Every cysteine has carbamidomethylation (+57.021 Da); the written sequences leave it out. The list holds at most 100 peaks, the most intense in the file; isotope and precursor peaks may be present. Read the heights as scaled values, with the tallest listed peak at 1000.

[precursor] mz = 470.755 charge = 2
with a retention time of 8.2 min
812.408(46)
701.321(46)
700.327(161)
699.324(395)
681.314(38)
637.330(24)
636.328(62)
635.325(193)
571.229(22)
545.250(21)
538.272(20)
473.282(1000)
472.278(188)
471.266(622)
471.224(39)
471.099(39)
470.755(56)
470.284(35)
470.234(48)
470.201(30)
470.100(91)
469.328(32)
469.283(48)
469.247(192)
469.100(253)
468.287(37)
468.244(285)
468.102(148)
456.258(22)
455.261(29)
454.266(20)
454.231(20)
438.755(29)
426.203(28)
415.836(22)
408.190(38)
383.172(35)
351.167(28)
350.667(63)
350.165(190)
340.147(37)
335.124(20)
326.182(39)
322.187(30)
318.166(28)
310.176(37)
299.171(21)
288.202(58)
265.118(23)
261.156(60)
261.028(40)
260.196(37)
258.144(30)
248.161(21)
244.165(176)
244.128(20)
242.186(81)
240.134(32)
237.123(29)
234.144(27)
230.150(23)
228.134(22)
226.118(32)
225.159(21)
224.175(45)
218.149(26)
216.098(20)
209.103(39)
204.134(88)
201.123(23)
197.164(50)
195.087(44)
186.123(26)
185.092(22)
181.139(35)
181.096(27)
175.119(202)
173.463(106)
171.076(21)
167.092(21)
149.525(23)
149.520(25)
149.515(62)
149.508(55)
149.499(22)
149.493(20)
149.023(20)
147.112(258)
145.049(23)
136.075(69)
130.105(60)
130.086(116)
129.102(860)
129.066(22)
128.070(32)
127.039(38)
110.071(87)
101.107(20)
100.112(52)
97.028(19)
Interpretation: KLPGHM(+15.99)GGK
How sure: secure, 99%
Could also be: none in contention
Mods: oxidation on M6; Monoisotopic mass: 939.4960 Da; Cleavages seen: 7 of 8; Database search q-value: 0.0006; Observed mass: 939.495 Da; Residues whose order the peaks leave open: P3-G4
Fragment matches:
| m/z | ion |
|---|---|
| 147.112 | y1 |
| 204.134 | y2 |
| 261.156 | y3 |
| 408.190 | y4 |
| 545.250 | y5 |
| 699.324 | y7 |
| 350.165 | y7++ |
| 812.408 | y8 |
| 242.186 | b2 |
| 129.102 | y1-H2O |
| 130.086 | y1-NH3 |
| 186.123 | y2-H2O |
| 244.128 | y3-NH3 |
| 538.272 | y6-CH4SO |
| 635.325 | y7-CH4SO |
| 318.166 | y7-CH4SO++ |
| 224.175 | b2-H2O |
| 225.159 | b2-NH3 |
| 101.107 | a1 |
| 438.755 | p-CH4SO++ |
| 470.755 | p++ |
| 110.071 | imm(H) |
| 130.105 | y1-H2O isotope |
| 350.667 | y7++ isotope |
| 351.167 | y7++ 2nd isotope |
| 636.328 | y7-CH4SO isotope |
| 637.330 | y7-CH4SO 2nd isotope |
| 700.327 | y7 isotope |

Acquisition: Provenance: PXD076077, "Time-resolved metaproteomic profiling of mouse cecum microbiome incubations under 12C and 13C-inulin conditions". Protease used: trypsin. The instrument was Orbitrap Fusion, and the fragmentation method was HCD.